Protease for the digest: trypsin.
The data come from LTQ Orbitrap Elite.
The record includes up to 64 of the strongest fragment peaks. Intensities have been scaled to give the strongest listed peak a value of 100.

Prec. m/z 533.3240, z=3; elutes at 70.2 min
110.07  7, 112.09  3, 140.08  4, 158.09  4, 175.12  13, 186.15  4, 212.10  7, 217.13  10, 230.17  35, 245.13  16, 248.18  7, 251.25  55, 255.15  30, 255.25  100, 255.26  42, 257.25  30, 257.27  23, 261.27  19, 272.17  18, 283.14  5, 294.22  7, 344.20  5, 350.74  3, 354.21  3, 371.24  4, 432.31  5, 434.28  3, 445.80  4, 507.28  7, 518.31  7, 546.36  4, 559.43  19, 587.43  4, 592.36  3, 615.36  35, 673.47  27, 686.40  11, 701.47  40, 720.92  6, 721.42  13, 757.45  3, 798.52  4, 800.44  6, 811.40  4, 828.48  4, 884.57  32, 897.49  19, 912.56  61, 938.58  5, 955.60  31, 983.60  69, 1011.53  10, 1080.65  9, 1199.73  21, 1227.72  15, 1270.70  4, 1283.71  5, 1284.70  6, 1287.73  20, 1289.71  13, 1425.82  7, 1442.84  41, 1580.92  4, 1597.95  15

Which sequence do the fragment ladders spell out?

For precursor m/z 533.3240 and charge 3+: neutral mass 1596.950 Da.

y ladder as read from the C-terminus, with water plus a proton (19.018) as the base:
y1 175.12: +156.10 = R
y2 272.17: +97.05 = P
y3 371.24: +99.07 = V
y4 518.31: +147.07 = F
y5 615.36: +97.05 = P
y6 686.40: +71.04 = A
y7 800.44: +114.04 = N
y8 897.49: +97.05 = P
y9 1011.53: +114.04 = N
Last y ion to MH+: 586.43 = K(+229.16) with the terminal +229.16

Starting from a proton (1.007), the b series reads from the N-terminus:
b1 587.43: +586.42 = K(+229.16) with the terminal +229.16
b2 701.47: +114.04 = N
b3 798.52: +97.05 = P
b4 912.56: +114.04 = N
b5 983.60: +71.04 = A
b6 1080.65: +97.05 = P
b7 1227.72: +147.07 = F
Last b ion to MH+ minus water: 352.23 = a stretch of undetermined residues

The peptide in the match is (+229.16)-K(+229.16)NPNAPFVPR, at 1596.951 Da by calculation.

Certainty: confident, 99%
Explained peaks:
ion	m/z
y1	175.12
y2	272.17
y3	371.24
y4	518.31
y5	615.36
y6	686.40
y7	800.44
y8	897.49
y9	1011.53
b1	587.43
b1^2	294.22
b2	701.47
b3	798.52
b4	912.56
b5	983.60
b6	1080.65
b7	1227.72
y1-NH3	158.09
y2-NH3	255.15
y3-NH3	354.21
a1	559.43
a2	673.47
a4	884.57
a5	955.60
a7	1199.73
precursor	1597.95
PNA internal	283.14
PFV internal	344.20
imm(R-NH3)	112.09
whole tag	230.17